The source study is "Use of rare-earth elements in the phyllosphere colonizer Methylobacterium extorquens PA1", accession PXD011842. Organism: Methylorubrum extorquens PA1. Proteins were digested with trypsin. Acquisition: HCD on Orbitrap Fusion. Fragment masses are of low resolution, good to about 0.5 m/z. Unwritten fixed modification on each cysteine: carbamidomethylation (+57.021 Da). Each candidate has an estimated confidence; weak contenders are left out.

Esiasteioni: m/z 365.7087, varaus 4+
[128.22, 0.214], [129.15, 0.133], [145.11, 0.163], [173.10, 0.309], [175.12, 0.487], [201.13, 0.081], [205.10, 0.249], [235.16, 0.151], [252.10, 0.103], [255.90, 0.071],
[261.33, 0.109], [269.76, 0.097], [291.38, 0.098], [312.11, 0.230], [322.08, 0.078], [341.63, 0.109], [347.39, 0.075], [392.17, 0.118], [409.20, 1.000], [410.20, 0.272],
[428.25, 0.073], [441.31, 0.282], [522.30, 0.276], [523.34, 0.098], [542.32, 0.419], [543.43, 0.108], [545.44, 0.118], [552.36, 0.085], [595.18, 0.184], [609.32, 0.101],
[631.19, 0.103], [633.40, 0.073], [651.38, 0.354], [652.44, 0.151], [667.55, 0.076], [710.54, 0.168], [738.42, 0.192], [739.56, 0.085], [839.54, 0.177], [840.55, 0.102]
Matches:
1. VTAVRNPAELPHR | 0.99
Modified residues: none | Formula: C63H106N22O18 | Monoisotopic mass: 1458.8055 Da | Precursor mass error: +0.1 ppm | Matched intensity: 51% | Backbone bonds with an ion: 8 of 12 | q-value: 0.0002 | Order taken from the database: V1-T2, R5-P7, P11-H12
Assigned peaks: a2 at 173.10, y1 at 175.12, b2 at 201.13, y3²⁺ at 205.10, y3-NH3 at 392.17, y3 at 409.20, y4 at 522.30, y4 13C at 523.34, y9²⁺ at 545.44, y10²⁺ at 595.18, y5-H2O at 633.40, y5 at 651.38, y5 13C at 652.44, b7 at 738.42, b7 13C at 739.56